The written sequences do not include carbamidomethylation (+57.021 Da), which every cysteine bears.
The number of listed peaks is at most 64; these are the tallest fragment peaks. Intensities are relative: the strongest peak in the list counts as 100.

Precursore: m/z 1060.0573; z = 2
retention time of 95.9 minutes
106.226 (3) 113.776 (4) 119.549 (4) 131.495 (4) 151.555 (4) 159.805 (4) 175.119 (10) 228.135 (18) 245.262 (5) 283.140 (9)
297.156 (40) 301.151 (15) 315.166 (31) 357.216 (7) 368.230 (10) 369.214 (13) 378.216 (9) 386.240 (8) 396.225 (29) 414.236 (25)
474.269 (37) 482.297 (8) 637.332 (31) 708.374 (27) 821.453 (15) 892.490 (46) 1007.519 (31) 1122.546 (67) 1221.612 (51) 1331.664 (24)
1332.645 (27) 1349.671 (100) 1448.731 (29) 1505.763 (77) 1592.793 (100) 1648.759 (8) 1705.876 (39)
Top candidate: INSVLSGVQVDDALAYGLER
Reliability: confident
Calculated monoisotopic mass: 2118.0957 Da | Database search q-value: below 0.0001 | Protein: ABC transporter B member 28 (KIW84_013051, A0A9D5GX69) | Observed mass: 2118.100 Da
Peak identities:
175.119  y1
228.135  b2
283.140  int. NSV-H2O
297.156  b3-H2O
301.151  int. NSV
315.166  b3
357.216  int. VLSG
386.240  a4
396.225  b4-H2O
414.236  b4
474.269  y4
637.332  y5
708.374  y6
821.453  y7
892.490  y8
1007.519  y9
1122.546  y10
1221.612  y11
1331.664  y12-H2O
1332.645  y12-NH3
1349.671  y12
1448.731  y13
1505.763  y14
1592.793  y15
1705.876  y16

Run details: The origin of the sample is Lathyrus oleraceus. The sample: material: chloroplast membrane fraction; extract: sucrose gradient membrane fraction, in-gel tryptic digest. The enzyme used for digestion was trypsin. Instrument used: Orbitrap Eclipse.